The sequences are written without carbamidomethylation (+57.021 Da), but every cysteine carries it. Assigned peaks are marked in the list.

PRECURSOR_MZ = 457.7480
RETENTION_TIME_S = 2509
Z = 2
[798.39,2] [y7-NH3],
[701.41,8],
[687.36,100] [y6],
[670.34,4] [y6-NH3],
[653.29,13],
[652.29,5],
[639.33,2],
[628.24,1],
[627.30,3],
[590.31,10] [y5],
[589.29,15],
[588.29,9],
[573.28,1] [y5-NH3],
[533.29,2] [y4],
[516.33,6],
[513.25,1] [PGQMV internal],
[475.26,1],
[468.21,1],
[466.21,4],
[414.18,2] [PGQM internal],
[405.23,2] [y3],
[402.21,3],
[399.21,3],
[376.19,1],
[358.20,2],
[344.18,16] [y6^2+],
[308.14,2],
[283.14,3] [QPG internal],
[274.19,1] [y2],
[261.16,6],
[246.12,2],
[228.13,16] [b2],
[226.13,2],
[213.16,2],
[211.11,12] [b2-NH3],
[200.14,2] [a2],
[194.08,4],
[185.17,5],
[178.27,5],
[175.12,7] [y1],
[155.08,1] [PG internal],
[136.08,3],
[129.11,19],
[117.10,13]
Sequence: VQPGQMVR
Conf.: 0.99
Theoretical neutral mass: 913.4804 Da
Intensity explained: 57%
Bonds covered: 6 of 7
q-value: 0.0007
Protein match: Pseudouridine synthase (rluC, Q2K820)
Protein positions: 41-48
Neutral mass: 913.481 Da
Order not shown by the fragments: V1-Q2

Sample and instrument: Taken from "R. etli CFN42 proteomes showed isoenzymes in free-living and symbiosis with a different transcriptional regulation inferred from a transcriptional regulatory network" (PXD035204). In terms of species, the sample is from Rhizobium etli CFN 42. Sample details: strain: CFN42; material: free-living cells; setting: free-living culture; time: 6 h growth; medium: minimal medium with ammonium chloride and succinate. The proteins underwent trypsin digestion. Fragmentation: HCD; instrument: LTQ.